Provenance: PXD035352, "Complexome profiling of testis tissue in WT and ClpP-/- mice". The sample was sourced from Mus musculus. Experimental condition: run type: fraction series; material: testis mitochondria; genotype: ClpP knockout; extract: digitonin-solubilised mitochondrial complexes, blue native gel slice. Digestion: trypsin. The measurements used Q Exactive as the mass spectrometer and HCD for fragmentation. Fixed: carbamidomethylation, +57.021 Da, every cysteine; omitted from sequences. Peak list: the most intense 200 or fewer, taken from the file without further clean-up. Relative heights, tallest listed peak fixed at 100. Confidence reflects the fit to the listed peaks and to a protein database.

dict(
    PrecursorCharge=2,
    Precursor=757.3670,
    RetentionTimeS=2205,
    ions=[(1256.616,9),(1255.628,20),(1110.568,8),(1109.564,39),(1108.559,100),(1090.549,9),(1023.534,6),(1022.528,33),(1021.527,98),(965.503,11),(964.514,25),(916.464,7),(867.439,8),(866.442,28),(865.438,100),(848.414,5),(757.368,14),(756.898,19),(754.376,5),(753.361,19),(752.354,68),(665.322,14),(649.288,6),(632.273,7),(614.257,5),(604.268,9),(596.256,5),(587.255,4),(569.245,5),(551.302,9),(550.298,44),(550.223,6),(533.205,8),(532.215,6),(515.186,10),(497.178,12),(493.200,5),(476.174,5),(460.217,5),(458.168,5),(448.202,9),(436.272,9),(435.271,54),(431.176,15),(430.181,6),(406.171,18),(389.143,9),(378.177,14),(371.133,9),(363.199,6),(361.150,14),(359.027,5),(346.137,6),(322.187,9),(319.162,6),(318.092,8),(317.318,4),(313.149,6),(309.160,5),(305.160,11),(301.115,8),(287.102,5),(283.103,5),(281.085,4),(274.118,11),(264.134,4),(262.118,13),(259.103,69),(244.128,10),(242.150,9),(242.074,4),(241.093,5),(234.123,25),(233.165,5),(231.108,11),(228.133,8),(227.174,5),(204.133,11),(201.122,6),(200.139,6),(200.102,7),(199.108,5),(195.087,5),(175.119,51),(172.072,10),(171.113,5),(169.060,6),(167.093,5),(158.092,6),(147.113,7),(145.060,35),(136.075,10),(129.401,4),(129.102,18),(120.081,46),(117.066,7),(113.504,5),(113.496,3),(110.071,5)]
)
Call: SGNFSGVISDDLFR, confident, 99%
Modified residues: none | Chemical formula: C66H100N18O23 | Calculated mass: 1512.7209 Da | Mass error: -0.9 ppm | Intensity explained: 76% | Cleavages seen: 12 of 13 | Source protein: Cholesterol side-chain cleavage enzyme, mitochondrial (Cyp11a1, Q9QZ82) | Observed mass: 1512.719 Da
Explained peaks: 117.066 a2; 120.081 immonium F; 145.060 b2; 158.092 y1-NH3; 172.072 GN internal; 175.119 y1; 201.122 IS internal; 231.108 a3; 234.123 NF-CO internal; 241.093 b3-H2O; 242.074 b3-NH3; 244.128 SGV internal; 259.103 b3; 262.118 NF internal; 305.160 y2-NH3; 318.092 SDD internal; 322.187 y2; 378.177 a4; 389.143 b4-NH3; 406.171 b4; 431.176 ISDD internal; 435.271 y3; 436.272 y3 isotope; 476.174 b5-NH3; 493.200 b5; 532.215 b6-H2O; 533.205 b6-NH3; 550.223 b6; 550.298 y4; 551.302 y4 isotope; 632.273 b7-NH3; 649.288 b7; 665.322 y5; 752.354 y6; 753.361 y6 isotope; 757.368 prec^2; 848.414 y7-NH3; 865.438 y7; 866.442 y7 isotope; 867.439 y7 2nd isotope; 964.514 y8; 1021.527 y9; 1022.528 y9 isotope; 1023.534 y9 2nd isotope; 1090.549 y10-H2O; 1108.559 y10; 1109.564 y10 isotope; 1110.568 y10 2nd isotope; 1255.628 y11